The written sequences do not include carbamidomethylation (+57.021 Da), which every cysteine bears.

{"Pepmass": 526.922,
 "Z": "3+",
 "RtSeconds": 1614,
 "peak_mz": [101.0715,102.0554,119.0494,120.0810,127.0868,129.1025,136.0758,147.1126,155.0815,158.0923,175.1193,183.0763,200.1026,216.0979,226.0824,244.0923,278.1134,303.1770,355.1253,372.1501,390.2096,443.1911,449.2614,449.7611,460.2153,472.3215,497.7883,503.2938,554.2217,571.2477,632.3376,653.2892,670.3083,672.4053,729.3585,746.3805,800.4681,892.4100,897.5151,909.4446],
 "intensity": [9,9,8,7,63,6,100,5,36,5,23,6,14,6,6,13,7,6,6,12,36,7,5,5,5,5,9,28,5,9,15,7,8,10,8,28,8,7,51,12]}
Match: AQNEQVYNELSQR
Confidence in the match: very high
Mods: none | Calculated monoisotopic mass: 1577.7434 Da | Matched intensity: 62% | Backbone bonds with an ion: 10 of 12 | Neutral mass: 1577.744 Da | Termini: one end was not made by the enzyme | Residues the ladder does not order: A1-Q2, N3-E4
Peaks accounted for: 175.1193 -> y1; 303.1770 -> y2; 390.2096 -> y3; 503.2938 -> y4; 632.3376 -> y5; 746.3805 -> y6; 909.4446 -> y7; 200.1026 -> b2; 443.1911 -> b4; 571.2477 -> b5; 158.0923 -> y1-NH3; 729.3585 -> y6-NH3; 892.4100 -> y7-NH3; 183.0763 -> b2-NH3; 554.2217 -> b5-NH3; 653.2892 -> b6-NH3; 216.0979 -> int SQ; 226.0824 -> int NE-H2O; 244.0923 -> int NE; 278.1134 -> int YN; 372.1501 -> int QNE; 101.0715 -> Q immonium; 102.0554 -> E immonium; 136.0758 -> Y immonium

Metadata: Protease: trypsin. Which instrument and fragmentation? Q Exactive HF and HCD.